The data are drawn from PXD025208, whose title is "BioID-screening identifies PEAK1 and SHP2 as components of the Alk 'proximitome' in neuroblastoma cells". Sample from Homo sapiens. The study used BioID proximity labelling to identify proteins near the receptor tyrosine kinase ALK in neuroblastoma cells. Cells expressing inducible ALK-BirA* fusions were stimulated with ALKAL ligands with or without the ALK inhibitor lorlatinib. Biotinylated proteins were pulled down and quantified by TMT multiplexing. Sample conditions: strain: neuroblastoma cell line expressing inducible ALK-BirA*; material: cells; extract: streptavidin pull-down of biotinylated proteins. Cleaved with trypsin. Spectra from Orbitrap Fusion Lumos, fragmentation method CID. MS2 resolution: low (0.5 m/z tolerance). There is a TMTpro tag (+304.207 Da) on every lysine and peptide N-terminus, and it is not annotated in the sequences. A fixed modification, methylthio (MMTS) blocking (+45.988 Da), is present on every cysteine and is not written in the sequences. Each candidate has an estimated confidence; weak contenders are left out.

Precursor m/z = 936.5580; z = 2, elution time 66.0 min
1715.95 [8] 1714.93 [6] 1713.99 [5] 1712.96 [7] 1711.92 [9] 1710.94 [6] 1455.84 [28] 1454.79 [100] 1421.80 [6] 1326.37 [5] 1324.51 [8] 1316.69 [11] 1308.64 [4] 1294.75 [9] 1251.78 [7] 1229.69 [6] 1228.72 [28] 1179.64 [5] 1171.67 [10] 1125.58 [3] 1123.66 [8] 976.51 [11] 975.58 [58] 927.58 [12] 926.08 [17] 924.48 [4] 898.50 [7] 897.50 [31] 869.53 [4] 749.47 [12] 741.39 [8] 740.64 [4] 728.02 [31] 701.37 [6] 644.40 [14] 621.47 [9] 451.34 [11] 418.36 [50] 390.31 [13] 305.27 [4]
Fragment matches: 451.34 is y1 +K, 621.47 is y3 +GL, 749.47 is y5 +GA, 975.58 is y7 +PE, 1171.67 is y9 +PV, 1228.72 is y10 +G, 1454.79 is y12 +PE, 728.02 is y12^2, 418.36 is b1 +L, 644.40 is b3 +PE, 701.37 is b4 +G, 897.50 is b6 +PV, 1123.66 is b8 +PE, 1251.78 is b10 +GA, 1308.64 is b11 +G, 1421.80 is b12 +L, 390.31 is a1, 869.53 is a6, 927.58 is prec-H2O^2, 898.50 is b6 isotope, 976.51 is y7 isotope, 1229.69 is y10 isotope, 1455.84 is y12 isotope
Candidate peptides:
  LPEGPVPEGAGLK	very high, 99%
Theoretical neutral mass: 1871.1013 Da; Precursor error: +0.1 ppm; Intensity explained: 79%; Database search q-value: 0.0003; Protein: Protein AHNAK2 (AHNAK2, Q8IVF2); Protein's organism: Homo sapiens; Precursor neutral mass: 1871.101 Da; Residues the ladder does not order: P2-E3, P5-V6, P7-E8, G9-A10